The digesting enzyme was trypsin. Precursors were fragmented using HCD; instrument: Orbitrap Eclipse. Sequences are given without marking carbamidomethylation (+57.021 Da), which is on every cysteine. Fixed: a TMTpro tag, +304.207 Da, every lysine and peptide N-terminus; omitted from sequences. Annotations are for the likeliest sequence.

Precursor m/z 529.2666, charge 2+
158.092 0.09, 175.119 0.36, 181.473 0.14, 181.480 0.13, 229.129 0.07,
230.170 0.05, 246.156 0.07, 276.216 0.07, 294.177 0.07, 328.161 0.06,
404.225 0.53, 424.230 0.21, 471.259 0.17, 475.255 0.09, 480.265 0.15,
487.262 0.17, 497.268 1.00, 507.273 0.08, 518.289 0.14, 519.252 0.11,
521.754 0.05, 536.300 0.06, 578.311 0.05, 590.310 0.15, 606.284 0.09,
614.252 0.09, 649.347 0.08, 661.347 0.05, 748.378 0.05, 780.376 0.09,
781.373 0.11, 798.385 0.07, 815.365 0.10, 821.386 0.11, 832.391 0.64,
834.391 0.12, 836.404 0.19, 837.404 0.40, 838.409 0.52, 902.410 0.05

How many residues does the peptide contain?
Its length is 7 residues.

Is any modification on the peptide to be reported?
Yes, it bears oxidation on M1.

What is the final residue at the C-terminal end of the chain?
R (arginine).

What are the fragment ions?
175.12 y1 | 246.16 y2 | 404.23 y4 | 519.25 y5 | 606.28 y6 | 158.09 y1-NH3 | 229.13 y2-NH3 | 590.31 b3-CH4SO | 661.35 b4-CH4SO | 748.38 b5-CH4SO | 497.27 precursor-CH4SO++

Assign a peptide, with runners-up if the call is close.
1) M[Oxidation]SDASAR [98%]

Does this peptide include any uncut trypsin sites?
There are none.